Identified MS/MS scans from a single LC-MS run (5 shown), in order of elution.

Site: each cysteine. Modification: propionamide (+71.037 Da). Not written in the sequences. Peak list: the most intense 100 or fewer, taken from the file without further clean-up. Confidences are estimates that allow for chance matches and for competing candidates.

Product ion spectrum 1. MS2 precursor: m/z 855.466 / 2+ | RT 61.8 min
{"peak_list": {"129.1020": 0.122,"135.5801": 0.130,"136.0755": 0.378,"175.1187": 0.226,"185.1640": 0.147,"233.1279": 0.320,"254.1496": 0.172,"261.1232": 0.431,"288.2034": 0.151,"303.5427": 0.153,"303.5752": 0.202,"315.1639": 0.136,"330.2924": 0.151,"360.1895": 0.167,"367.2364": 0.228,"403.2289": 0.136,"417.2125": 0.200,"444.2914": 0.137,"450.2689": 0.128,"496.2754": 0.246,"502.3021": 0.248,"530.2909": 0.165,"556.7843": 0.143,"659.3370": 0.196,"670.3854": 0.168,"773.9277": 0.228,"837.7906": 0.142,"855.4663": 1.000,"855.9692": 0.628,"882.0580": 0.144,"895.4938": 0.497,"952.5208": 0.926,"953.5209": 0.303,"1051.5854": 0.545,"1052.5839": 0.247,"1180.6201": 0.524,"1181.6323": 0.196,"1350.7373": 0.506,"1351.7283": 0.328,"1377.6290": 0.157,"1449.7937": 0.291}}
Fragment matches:
m/z 175.1187: y1
m/z 288.2034: y2
m/z 444.2914: y4
m/z 670.3854: y6
m/z 895.4938: y8
m/z 952.5208: y9
m/z 1051.5854: y10
m/z 1180.6201: y11
m/z 1350.7373: y13
m/z 1449.7937: y14
m/z 773.9277: y15²⁺
m/z 261.1232: b2
m/z 360.1895: b3
m/z 417.2125: b4
m/z 530.2909: b5
m/z 659.3370: b6
m/z 233.1279: a2
m/z 502.3021: a5
m/z 855.4663: parent²⁺
m/z 254.1496: PVG internal
m/z 496.2754: PVGIE internal
m/z 136.0755: imm(Y)
m/z 855.9692: parent²⁺ M+1
m/z 953.5209: y9 M+1
m/z 1052.5839: y10 M+1
m/z 1181.6323: y11 M+1
Best match: YPVGIEVGPQPQ[+0.9840]GVLR
Confidence: 95%
Calculated mass: 1708.9148 Da
Cleavages seen: 12 of 15
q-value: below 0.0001
Species: Bos taurus
Order not fixed by the main ion series: P9-Q10, P11-Q12, G13-V14

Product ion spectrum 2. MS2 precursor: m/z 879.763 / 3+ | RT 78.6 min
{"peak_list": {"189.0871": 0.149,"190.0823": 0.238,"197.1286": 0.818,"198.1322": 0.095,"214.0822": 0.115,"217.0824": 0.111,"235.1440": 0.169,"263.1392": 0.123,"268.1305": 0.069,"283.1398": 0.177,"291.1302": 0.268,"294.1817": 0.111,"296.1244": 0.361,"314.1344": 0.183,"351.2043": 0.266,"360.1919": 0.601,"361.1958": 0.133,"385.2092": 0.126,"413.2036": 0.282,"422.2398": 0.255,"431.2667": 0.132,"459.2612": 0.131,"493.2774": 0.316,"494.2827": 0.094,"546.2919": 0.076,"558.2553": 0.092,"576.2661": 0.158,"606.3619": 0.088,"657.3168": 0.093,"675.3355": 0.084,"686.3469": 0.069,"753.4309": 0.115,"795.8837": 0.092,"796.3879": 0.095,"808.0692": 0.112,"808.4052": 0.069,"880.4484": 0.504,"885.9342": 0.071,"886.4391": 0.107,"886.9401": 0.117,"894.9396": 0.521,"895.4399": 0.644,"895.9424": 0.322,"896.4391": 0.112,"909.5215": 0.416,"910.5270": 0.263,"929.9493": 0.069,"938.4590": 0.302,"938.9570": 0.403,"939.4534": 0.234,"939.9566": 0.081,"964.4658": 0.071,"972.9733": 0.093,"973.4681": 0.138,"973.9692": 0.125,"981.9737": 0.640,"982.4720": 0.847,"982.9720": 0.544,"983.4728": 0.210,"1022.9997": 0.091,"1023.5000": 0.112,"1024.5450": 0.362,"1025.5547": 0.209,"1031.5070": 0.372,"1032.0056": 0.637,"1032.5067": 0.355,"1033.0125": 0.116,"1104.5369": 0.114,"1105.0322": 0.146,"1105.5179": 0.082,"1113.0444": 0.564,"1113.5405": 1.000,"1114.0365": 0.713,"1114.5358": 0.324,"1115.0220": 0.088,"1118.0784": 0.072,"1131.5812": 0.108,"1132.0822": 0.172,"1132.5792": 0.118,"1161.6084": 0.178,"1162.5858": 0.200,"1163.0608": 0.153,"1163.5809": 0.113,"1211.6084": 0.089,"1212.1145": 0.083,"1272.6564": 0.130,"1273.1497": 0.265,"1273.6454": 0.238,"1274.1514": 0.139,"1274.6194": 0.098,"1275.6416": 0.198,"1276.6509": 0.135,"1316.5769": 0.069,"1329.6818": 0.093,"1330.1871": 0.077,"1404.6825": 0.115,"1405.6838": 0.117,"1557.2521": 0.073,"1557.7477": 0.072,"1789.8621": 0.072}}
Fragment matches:
m/z 294.1817: y2
m/z 351.2043: y3
m/z 422.2398: y4
m/z 493.2774: y5
m/z 606.3619: y6
m/z 753.4309: y7
m/z 909.5215: y9
m/z 1024.5450: y10
m/z 1161.6084: y11
m/z 1275.6416: y12
m/z 1404.6825: y13
m/z 795.8837: y14²⁺
m/z 894.9396: y16²⁺
m/z 938.4590: y17²⁺
m/z 981.9737: y18²⁺
m/z 1031.5070: y19²⁺
m/z 1113.0444: y20²⁺
m/z 217.0824: b2
m/z 314.1344: b3
m/z 413.2036: b4
m/z 576.2661: b5
m/z 675.3355: b6
m/z 885.9342: y16-H2O²⁺
m/z 929.9493: y17-NH3²⁺
m/z 972.9733: y18-H2O²⁺
m/z 973.4681: y18-NH3²⁺
m/z 1022.9997: y19-NH3²⁺
m/z 296.1244: b3-H2O
m/z 558.2553: b5-H2O
m/z 189.0871: a2
m/z 385.2092: a4
m/z 197.1286: PV internal
m/z 235.1440: VY-CO internal
m/z 263.1392: VY internal
m/z 360.1919: PVY internal
m/z 431.2667: VFIA internal
m/z 459.2612: PVYV internal
m/z 546.2919: PVYVS internal
m/z 198.1322: PV internal M+1
m/z 361.1958: PVY internal M+1
m/z 494.2827: y5 M+1
m/z 796.3879: y14²⁺ M+1
m/z 886.4391: y16-H2O²⁺ M+1
m/z 886.9401: y16-H2O²⁺ M+2
m/z 895.4399: y16²⁺ M+1
m/z 895.9424: y16²⁺ M+2
m/z 896.4391: y16²⁺ M+3
m/z 910.5270: y9 M+1
m/z 938.9570: y17²⁺ M+1
m/z 939.4534: y17²⁺ M+2
m/z 939.9566: y17²⁺ M+3
m/z 973.9692: y18-NH3²⁺ M+1
m/z 982.4720: y18²⁺ M+1
m/z 982.9720: y18²⁺ M+2
m/z 983.4728: y18²⁺ M+3
m/z 1023.5000: y19-NH3²⁺ M+1
m/z 1025.5547: y10 M+1
m/z 1032.0056: y19²⁺ M+1
m/z 1032.5067: y19²⁺ M+2
m/z 1033.0125: y19²⁺ M+3
m/z 1113.5405: y20²⁺ M+1
m/z 1114.0365: y20²⁺ M+2
m/z 1114.5358: y20²⁺ M+3
m/z 1276.6509: y12 M+1
m/z 1405.6838: y13 M+1
Best match: DTPVYVSSPTWENHN[+0.9840]GVFIAAGFK
Confidence: 99%
Calculated mass: 2636.2547 Da
Cleavages seen: 19 of 23
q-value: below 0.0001
Species: Bos taurus
Order not fixed by the main ion series: D1-T2, P9-T10, G16-V17, F23-K24

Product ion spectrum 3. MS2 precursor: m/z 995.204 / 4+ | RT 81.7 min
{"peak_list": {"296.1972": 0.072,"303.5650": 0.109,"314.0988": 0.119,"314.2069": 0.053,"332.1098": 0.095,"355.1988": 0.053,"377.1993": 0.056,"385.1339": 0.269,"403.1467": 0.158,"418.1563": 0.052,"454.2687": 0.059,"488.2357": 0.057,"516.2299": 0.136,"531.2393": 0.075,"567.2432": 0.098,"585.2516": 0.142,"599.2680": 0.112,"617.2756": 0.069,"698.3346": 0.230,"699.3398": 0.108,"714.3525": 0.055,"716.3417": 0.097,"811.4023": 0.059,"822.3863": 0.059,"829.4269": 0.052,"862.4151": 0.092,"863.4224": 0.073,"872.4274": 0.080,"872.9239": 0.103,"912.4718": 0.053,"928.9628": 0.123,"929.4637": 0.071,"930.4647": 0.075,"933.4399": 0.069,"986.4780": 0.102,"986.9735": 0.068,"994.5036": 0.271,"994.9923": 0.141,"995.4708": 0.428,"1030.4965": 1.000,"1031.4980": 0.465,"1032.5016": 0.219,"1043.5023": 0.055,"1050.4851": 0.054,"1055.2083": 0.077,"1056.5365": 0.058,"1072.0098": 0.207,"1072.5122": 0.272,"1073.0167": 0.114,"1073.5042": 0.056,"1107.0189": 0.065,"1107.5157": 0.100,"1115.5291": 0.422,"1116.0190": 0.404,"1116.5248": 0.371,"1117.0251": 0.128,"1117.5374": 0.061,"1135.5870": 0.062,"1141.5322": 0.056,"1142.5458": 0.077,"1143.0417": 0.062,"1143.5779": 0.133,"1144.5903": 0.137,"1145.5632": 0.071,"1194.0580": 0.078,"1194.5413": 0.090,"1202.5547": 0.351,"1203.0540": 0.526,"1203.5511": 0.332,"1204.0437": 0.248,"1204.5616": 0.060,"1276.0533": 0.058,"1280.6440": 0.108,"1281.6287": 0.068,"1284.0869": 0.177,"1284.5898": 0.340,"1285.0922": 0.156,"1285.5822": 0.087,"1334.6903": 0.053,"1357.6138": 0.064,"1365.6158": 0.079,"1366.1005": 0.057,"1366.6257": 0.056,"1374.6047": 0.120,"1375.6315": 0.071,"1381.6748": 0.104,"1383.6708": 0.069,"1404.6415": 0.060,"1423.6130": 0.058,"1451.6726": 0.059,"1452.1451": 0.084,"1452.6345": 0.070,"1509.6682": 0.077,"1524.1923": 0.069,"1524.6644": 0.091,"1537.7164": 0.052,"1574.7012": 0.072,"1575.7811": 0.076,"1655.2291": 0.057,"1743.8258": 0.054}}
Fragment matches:
m/z 377.1993: y3
m/z 862.4151: y8
m/z 933.4399: y9
m/z 1030.4965: y10
m/z 1143.5779: y11
m/z 1280.6440: y12
m/z 1381.6748: y13
m/z 1743.8258: y16
m/z 872.4274: y16²⁺
m/z 928.9628: y17²⁺
m/z 986.4780: y18²⁺
m/z 1043.5023: y19²⁺
m/z 1072.0098: y20²⁺
m/z 1115.5291: y21²⁺
m/z 1202.5547: y22²⁺
m/z 1284.0869: y23²⁺
m/z 1365.6158: y24²⁺
m/z 332.1098: b3
m/z 403.1467: b4
m/z 516.2299: b5
m/z 617.2756: b6
m/z 716.3417: b7
m/z 829.4269: b8
m/z 930.4647: b9
m/z 488.2357: y4-H2O
m/z 1107.0189: y21-NH3²⁺
m/z 1194.0580: y22-NH3²⁺
m/z 314.0988: b3-H2O
m/z 385.1339: b4-H2O
m/z 599.2680: b6-H2O
m/z 698.3346: b7-H2O
m/z 811.4023: b8-H2O
m/z 912.4718: b9-H2O
m/z 1056.5365: b11-H2O
m/z 296.1972: ITV-H2O internal
m/z 314.2069: ITV internal
m/z 699.3398: b7-H2O M+1
m/z 863.4224: y8 M+1
m/z 872.9239: y16²⁺ M+1
m/z 929.4637: y17²⁺ M+1
m/z 986.9735: y18²⁺ M+1
m/z 1031.4980: y10 M+1
m/z 1032.5016: y10 M+2
m/z 1072.5122: y20²⁺ M+1
m/z 1073.0167: y20²⁺ M+2
m/z 1107.5157: y21-NH3²⁺ M+1
m/z 1144.5903: y11 M+1
m/z 1203.0540: y22²⁺ M+1
m/z 1203.5511: y22²⁺ M+2
m/z 1204.0437: y22²⁺ M+3
m/z 1284.5898: y23²⁺ M+1
m/z 1285.0922: y23²⁺ M+2
Best match: DESAITVLTGSGDYYCSGNDLTNFTHLPAGGLEEMAR selected as M+2
Confidence: 99%
Calculated mass: 3974.7939 Da
Cleavages seen: 23 of 36
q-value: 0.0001
Species: Bos taurus
Order not fixed by the main ion series: D1-S3, G10-D13, T22-F24, G30-E34, M35-R37

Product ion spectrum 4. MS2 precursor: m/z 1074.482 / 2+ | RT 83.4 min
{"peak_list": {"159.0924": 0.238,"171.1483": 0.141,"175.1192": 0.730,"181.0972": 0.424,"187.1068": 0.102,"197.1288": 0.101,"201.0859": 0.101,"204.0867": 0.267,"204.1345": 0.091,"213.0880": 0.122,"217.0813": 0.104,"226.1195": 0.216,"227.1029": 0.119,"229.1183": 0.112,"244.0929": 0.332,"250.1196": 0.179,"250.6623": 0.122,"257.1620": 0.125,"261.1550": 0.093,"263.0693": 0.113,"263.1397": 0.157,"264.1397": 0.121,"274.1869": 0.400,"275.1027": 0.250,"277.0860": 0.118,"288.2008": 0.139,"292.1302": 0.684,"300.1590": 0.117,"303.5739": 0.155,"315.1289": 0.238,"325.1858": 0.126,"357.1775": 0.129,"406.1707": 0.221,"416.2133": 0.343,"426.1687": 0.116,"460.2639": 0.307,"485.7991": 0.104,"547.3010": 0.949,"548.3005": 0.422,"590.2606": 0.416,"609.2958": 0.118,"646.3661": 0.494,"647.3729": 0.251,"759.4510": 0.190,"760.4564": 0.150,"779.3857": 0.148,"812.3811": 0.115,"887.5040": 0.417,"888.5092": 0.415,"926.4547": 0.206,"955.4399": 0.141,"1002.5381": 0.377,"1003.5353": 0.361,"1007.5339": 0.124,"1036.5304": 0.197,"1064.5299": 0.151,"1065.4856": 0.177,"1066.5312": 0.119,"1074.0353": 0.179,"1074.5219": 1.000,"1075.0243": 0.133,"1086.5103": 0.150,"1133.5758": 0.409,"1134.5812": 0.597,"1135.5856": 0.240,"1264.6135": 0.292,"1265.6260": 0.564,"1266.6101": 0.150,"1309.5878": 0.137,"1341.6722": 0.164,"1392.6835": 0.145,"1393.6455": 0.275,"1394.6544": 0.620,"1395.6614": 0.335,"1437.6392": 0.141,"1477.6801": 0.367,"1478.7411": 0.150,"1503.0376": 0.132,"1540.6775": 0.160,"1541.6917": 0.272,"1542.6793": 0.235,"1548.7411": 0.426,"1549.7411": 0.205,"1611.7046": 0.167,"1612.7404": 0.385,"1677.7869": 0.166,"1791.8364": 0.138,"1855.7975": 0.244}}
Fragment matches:
m/z 175.1192: y1
m/z 274.1869: y2
m/z 460.2639: y3
m/z 547.3010: y4
m/z 646.3661: y5
m/z 759.4510: y6
m/z 887.5040: y7
m/z 1002.5381: y8
m/z 1133.5758: y9
m/z 1264.6135: y10
m/z 1393.6455: y11
m/z 1540.6775: y12
m/z 1611.7046: y13
m/z 292.1302: b2
m/z 406.1707: b3
m/z 257.1620: y2-NH3
m/z 275.1027: b2-NH3
m/z 315.1289: NEA internal
m/z 357.1775: DQI internal
m/z 159.0924: imm(W)
m/z 548.3005: y4 M+1
m/z 647.3729: y5 M+1
m/z 760.4564: y6 M+1
m/z 888.5092: y7 M+1
m/z 1003.5353: y8 M+1
m/z 1134.5812: y9 M+1
m/z 1135.5856: y9 M+2
m/z 1265.6260: y10 M+1
m/z 1394.6544: y11 M+1
m/z 1395.6614: y11 M+2
m/z 1541.6917: y12 M+1
Best match: YQNEAM[+15.9949]EMMDQIVSWVR selected as M+2
Confidence: 98%
Calculated mass: 2144.9329 Da
Cleavages seen: 15 of 16
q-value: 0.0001
Species: Bos taurus
Order not fixed by the main ion series: Y1-Q2

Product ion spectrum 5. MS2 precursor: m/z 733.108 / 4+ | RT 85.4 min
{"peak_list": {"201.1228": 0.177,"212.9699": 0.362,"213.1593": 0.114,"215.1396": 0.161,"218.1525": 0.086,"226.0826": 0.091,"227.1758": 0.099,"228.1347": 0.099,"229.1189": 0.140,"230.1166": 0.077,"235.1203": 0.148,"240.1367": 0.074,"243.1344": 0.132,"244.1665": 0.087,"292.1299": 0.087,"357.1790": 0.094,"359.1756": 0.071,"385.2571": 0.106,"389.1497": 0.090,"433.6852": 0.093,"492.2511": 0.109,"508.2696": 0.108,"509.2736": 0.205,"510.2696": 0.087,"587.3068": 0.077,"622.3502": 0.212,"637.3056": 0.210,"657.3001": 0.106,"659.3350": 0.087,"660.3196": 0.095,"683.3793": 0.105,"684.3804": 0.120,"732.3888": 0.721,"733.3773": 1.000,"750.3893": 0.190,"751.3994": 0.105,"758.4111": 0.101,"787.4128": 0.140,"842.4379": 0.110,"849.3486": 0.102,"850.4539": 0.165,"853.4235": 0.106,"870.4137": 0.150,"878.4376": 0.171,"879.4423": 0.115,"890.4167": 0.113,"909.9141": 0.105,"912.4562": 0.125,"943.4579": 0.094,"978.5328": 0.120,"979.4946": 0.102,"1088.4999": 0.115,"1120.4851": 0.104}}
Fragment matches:
m/z 218.1525: y2
m/z 509.2736: y4
m/z 622.3502: y5
m/z 850.4539: y7
m/z 978.5328: y8
m/z 657.3001: b6
m/z 870.4137: b8
m/z 201.1228: y2-NH3
m/z 492.2511: y4-NH3
m/z 357.1790: NLE internal
m/z 359.1756: CLA internal
Best match: NPNAM[+15.9949]LVNLEECLASTYQDILYQAK selected as M+1
Confidence: 85%
Runners-up: other [15%]
Calculated mass: 2927.4045 Da
Cleavages seen: 7 of 24
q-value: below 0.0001
Species: Bos taurus
Order not fixed by the main ion series: N1-L6, V7-N8, L9-Y17, D19-I20, Y22-Q23, A24-K25

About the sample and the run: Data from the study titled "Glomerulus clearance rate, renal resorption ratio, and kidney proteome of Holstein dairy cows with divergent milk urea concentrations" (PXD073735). In terms of species, the sample is from Bos taurus. Sample conditions: strain: German Holstein; material: kidney cortex and medulla; medium: total mixed ration, 15% crude protein. The protein sample was treated with trypsin for digestion. Spectra were acquired on Q Exactive HF.